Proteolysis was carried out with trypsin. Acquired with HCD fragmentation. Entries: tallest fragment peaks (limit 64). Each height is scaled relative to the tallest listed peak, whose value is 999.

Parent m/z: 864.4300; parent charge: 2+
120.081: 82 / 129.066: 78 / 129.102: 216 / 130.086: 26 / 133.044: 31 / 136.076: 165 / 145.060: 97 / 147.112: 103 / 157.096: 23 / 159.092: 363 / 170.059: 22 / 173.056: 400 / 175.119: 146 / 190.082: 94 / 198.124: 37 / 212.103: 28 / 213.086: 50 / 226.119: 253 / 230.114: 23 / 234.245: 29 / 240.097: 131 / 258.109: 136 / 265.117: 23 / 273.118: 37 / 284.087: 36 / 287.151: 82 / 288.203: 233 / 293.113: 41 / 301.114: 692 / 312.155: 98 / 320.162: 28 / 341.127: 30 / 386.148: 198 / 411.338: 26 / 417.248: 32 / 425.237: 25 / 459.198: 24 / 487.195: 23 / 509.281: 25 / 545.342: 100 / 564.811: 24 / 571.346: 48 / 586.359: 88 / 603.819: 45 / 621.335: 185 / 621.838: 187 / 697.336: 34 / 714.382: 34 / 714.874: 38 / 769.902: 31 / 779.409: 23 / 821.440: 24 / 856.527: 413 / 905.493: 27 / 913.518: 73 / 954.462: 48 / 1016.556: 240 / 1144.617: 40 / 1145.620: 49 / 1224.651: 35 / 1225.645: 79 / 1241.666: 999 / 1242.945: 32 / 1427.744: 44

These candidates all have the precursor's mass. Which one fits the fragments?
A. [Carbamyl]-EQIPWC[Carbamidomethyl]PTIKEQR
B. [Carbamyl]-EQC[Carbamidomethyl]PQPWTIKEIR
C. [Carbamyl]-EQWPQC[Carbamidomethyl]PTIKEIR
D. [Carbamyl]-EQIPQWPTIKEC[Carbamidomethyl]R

Answer: C, [Carbamyl]-EQWPQC[Carbamidomethyl]PTIKEIR. Match counts for b and y ions: 6 for A, 8 for B, 14 for C and 5 for D.

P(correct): 99%
Peak identities: 133.044 -> imm(C(cam)); 145.060 -> a1; 159.092 -> imm(W); 173.056 -> b1; 175.119 -> y1; 198.124 -> int PQ-CO; 226.119 -> int PQ; 273.118 -> a2; 284.087 -> b2-NH3; 288.203 -> y2; 301.114 -> b2; 386.148 -> int PQC[Carbamidomethyl]; 417.248 -> y3; 459.198 -> a3; 487.195 -> b3; 545.342 -> y4; 621.335 -> y10++; 621.838 -> y10++ M+1; 697.336 -> int PQC[Carbamidomethyl]PTI; 714.382 -> y11++; 769.902 -> y12-NH3++; 856.527 -> y7; 1016.556 -> y8; 1144.617 -> y9; 1145.620 -> y9 M+1; 1224.651 -> y10-NH3; 1241.666 -> y10; 1427.744 -> y11